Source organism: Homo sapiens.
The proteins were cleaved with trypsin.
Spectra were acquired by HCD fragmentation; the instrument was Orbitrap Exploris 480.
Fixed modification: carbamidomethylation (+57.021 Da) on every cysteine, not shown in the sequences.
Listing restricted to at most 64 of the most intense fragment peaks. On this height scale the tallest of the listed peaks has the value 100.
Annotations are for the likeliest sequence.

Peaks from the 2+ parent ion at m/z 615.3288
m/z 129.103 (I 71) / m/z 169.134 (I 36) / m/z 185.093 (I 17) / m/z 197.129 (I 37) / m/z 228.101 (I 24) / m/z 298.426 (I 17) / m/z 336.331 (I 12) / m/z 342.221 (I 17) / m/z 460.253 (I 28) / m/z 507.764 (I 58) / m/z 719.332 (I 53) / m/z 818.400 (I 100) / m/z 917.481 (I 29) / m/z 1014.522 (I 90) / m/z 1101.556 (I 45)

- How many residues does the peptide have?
  It contains 12 residues.

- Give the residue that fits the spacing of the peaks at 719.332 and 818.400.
  Between the peaks lies a gap of 99.068, matching valine (V), for which the residue mass is 99.068.

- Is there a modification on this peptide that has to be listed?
  No, none to report.

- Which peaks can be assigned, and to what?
  460.253,y4
719.332,y7
818.400,y8
1014.522,y10
507.764,y10 2+
1101.556,y11
169.134,int PV-CO
185.093,int SP
197.129,int PV

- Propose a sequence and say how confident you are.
  KSPVVSGDTSPR
Reliability: 99%
Lower-ranked matches: none in contention

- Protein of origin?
  Microtubule-associated protein tau (MAPT, P10636), residues 712 to 723.

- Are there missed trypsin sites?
  n = 1; after K1.

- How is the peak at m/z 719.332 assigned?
  m/z 719.332 is due to y7, that is, the last 7 residues (SGDTSPR), charge 1+.